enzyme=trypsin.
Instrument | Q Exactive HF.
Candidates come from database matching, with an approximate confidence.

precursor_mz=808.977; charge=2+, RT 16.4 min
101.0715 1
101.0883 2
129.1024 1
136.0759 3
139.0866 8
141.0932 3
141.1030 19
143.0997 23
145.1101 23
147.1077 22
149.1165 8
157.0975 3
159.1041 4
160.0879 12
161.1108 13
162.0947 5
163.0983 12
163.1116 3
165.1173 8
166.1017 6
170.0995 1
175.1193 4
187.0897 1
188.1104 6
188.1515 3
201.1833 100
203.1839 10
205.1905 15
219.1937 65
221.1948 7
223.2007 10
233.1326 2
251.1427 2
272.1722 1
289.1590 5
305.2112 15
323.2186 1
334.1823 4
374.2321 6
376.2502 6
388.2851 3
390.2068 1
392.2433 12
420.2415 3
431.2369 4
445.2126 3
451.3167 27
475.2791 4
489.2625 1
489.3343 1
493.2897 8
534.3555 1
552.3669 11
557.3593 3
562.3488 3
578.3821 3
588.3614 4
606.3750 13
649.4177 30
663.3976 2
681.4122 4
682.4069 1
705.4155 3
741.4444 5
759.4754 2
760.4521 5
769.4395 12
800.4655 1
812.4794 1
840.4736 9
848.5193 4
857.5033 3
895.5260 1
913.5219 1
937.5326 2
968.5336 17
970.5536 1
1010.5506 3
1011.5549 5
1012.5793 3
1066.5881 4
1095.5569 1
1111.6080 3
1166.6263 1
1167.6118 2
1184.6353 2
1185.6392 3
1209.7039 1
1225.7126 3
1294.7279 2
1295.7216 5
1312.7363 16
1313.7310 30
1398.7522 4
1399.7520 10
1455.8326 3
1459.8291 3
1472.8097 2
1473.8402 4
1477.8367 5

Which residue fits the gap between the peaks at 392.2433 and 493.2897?
Observed difference: 101.0464. Matching residue: threonine (T). Residue mass: 101.0477.

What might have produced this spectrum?
* (+304.21)-STLYAQPTK(+304.21) - high, 99%

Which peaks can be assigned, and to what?
y1 451.32, y2 552.37, y3 649.42, y5 848.52, y8 1225.71, b1 392.24, b2 493.29, b3 606.38, b4 769.44, b5 840.47, b6 968.53, b8 1166.63, y2-H2O 534.36, y4-NH3 760.45, b2-H2O 475.28, b3-H2O 588.36, a3 578.38, a4 741.44, a5 812.48, precursor-NH3 2+ 800.47, Q immonium 101.07, Y immonium 136.08, intact tag 305.21